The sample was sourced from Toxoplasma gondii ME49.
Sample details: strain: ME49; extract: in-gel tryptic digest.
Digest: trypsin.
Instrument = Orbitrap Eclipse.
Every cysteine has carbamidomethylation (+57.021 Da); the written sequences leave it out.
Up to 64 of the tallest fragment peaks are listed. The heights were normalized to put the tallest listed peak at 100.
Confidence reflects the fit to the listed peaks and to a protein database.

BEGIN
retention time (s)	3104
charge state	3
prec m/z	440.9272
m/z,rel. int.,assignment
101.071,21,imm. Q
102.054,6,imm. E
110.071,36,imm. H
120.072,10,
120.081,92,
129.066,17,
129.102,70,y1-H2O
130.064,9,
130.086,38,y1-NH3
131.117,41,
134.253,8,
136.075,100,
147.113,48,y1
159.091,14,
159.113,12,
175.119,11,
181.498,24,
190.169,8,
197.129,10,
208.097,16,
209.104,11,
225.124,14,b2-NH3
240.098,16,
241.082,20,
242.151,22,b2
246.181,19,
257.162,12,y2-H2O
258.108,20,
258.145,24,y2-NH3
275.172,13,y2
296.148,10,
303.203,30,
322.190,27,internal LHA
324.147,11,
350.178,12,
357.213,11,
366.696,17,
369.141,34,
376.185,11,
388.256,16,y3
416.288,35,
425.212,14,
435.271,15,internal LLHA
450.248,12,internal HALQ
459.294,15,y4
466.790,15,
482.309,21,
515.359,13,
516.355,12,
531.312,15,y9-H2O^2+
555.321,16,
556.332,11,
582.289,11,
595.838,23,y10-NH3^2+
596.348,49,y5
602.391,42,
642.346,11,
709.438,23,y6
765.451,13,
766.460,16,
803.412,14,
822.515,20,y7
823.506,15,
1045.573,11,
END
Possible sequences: {"LQEQLLHALQK": 0.99}
Modifications: none
Molecular formula: C59H101N17O17
Calculated mass: 1319.7561 Da
Precursor mass error: +2.7 ppm
Matched intensity: 37%
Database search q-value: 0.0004
Organism: Toxoplasma gondii
Measured neutral mass: 1319.760 Da
Stretches of unproven order: L1-Q2, E3-Q4